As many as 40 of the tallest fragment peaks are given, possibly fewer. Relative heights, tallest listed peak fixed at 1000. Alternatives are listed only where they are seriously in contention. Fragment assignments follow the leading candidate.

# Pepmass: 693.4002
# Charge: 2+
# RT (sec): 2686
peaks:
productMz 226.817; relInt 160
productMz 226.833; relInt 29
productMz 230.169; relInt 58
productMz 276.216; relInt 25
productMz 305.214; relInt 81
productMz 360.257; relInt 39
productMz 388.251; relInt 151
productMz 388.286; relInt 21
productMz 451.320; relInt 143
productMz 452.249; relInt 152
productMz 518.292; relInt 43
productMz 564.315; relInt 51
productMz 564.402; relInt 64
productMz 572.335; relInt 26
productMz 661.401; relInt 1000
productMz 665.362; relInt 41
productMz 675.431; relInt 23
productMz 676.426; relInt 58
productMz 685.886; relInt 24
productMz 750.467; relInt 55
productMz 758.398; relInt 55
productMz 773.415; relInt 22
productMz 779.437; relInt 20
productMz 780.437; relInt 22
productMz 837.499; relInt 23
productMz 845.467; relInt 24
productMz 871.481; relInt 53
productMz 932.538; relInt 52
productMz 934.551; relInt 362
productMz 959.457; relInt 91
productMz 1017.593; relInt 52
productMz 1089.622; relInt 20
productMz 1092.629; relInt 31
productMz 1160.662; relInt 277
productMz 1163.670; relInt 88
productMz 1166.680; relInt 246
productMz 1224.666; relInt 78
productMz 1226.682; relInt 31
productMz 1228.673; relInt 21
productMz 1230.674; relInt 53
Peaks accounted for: 451.320 -> y1, 564.402 -> y2, 750.467 -> y4, 837.499 -> y5, 934.551 -> y6, 452.249 -> b1, 675.431 -> y3-H2O, 572.335 -> b3-CH4SO, 758.398 -> b5-CH4SO, 871.481 -> b6-CH4SO, 661.401 -> parent-CH4SO++, 305.214 -> intact tag
Leading candidate: (tmtpro)-M(ox)PSGELK(tmtpro)
Certainty: 0.99
Modified residues: a TMTpro tag on the N-terminus, oxidation on M1 and a TMTpro tag on K7
Elemental formula: C48[13C]14H106N10[15N]4O18S
Calculated mass: 1384.7881 Da
Explained intensity: 53%
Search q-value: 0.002
Protein match: Large ribosomal subunit protein uL2 (rplB, Q6MJ17)
Location: 176-182
Taxon: Bdellovibrio bacteriovorus

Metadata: The sample analysed here came from Bdellovibrio bacteriovorus HD100. Sample conditions: strain: HD100 and K-12 MG1655; material: cell pellet; genotype: wild type; medium: Ca/HEPES buffer. Peptides were produced with trypsin as the protease. Note that the instrument was Orbitrap Fusion Lumos.